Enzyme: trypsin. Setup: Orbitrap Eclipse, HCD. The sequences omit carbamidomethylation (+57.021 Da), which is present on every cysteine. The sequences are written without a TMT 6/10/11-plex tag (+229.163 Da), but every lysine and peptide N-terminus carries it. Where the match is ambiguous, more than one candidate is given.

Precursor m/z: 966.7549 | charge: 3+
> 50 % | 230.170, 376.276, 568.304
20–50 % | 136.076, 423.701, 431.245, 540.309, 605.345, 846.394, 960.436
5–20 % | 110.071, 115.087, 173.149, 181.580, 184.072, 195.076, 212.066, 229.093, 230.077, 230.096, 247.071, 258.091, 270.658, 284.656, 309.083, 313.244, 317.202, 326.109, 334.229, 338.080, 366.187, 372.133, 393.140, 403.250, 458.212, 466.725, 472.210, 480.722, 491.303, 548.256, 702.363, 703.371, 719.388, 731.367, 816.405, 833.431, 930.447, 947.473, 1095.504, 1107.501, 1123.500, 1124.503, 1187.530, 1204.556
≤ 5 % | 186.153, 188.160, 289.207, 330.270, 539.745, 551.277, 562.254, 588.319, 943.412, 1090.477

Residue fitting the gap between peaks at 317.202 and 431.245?
The gap amounts to 114.043; the matching residue is asparagine (N) at residue mass 114.043.

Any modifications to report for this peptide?
No, none.

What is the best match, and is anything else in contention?
1. SNHYDNYGGDNNNPCNNNNDK 99%

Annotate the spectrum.
110.071 = imm H, 136.076 = imm Y, 229.093 = int NN, 230.077 = int DN, 230.096 = int PC-CO, 230.170 = whole tag, 258.091 = int PC, 284.656 = b3^2, 289.207 = a1, 317.202 = b1, 366.187 = b4^2, 372.133 = int NPC, 376.276 = y1, 393.140 = int YDN, 403.250 = a2, 423.701 = b5^2, 431.245 = b2, 472.210 = b6-NH3^2, 480.722 = b6^2, 491.303 = y2, 540.309 = a3, 551.277 = b3-NH3, 562.254 = b7^2, 568.304 = b3, 588.319 = y3-NH3, 605.345 = y3, 702.363 = y4-NH3, 703.371 = a4, 719.388 = y4, 731.367 = b4, 816.405 = y5-NH3, 833.431 = y5, 846.394 = b5, 930.447 = y6-NH3, 943.412 = b6-NH3, 947.473 = y6, 960.436 = b6, 1090.477 = y7-NH3, 1095.504 = a7, 1107.501 = y7, 1123.500 = b7, 1124.503 = b7 13C, 1187.530 = y8-NH3, 1204.556 = y8

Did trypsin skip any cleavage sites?
No missed sites.

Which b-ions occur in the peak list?
b1, b2, b3, b4, b5, b6 and b7.

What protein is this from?
1-deoxy-D-xylulose-5-phosphate synthase (PF3D7_1337200, Q8IDW0), residues 290 to 310.